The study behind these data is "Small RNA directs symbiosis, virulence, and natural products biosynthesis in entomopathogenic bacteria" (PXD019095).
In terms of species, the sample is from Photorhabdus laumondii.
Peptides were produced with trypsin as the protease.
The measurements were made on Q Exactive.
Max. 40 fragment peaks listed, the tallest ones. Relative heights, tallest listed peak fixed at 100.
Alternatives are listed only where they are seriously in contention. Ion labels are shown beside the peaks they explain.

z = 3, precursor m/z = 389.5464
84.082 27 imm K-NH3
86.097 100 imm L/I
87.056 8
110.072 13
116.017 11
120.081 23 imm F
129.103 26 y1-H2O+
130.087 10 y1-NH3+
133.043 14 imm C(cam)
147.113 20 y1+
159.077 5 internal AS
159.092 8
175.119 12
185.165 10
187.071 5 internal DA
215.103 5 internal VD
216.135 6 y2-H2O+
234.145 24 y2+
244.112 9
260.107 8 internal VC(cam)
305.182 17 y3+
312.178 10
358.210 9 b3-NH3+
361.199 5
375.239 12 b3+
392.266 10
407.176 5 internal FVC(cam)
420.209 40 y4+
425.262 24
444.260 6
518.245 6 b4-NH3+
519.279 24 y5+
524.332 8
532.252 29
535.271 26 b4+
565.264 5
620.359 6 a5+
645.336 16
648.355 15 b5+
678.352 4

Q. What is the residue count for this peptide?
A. Its length is 10 residues.

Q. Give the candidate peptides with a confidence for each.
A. KFVC(cam)IVDASK
Assignment confidence: almost certain

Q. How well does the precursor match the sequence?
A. Error +0.7 ppm vs. calculated m/z 389.5461.